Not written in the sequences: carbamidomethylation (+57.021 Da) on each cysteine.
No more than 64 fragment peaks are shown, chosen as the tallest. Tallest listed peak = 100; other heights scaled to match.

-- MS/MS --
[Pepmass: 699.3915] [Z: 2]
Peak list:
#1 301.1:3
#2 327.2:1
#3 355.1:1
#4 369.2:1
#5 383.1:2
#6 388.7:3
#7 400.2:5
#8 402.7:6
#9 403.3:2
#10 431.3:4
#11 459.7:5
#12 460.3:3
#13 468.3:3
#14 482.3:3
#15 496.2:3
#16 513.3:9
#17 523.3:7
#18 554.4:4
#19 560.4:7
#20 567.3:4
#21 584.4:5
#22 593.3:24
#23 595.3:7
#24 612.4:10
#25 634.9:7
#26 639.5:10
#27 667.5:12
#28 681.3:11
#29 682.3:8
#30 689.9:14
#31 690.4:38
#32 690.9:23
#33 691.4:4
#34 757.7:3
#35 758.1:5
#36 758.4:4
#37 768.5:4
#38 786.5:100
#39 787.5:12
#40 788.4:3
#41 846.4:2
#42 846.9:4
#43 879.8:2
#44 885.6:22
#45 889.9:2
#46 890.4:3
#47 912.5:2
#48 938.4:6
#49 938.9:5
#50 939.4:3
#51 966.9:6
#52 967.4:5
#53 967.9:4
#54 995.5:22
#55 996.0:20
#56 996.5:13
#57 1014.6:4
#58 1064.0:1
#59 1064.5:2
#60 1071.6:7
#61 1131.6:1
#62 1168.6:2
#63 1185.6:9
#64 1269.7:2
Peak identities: {"560.4": "y5", "786.5": "y7 +PE", "885.6": "y8 +V", "1014.6": "y9 +E", "1071.6": "y10 +G", "1185.6": "y11 +N", "593.3": "y11 2+", "327.2": "b3 +IVN", "513.3": "b5 +GE", "612.4": "b6 +V", "768.5": "y7-H2O", "1168.6": "y11-NH3", "496.2": "b5-NH3", "595.3": "b6-NH3", "681.3": "a7", "690.4": "precursor-H2O 2+", "787.5": "y7 isotope"}
Proposed sequence: IVNGEVPESLRGK - firm
Mods: none; Precursor mass error: +0.7 ppm; Bond coverage: 6 of 12; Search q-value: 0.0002; Source protein: Chaperone protein ClpB (clpB, A0A1E7YLA4); Organism: Acidithiobacillus caldus; Observed mass: 1396.768 Da; Order taken from the database: I1-V2, P7-E8, S9-K13

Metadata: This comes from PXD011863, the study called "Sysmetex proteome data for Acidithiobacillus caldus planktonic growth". The sample originates from Acidithiobacillus caldus. The protease used was trypsin. Spectrometer: LTQ Orbitrap Elite. Low-resolution MS/MS; allow 0.5 m/z on fragment masses.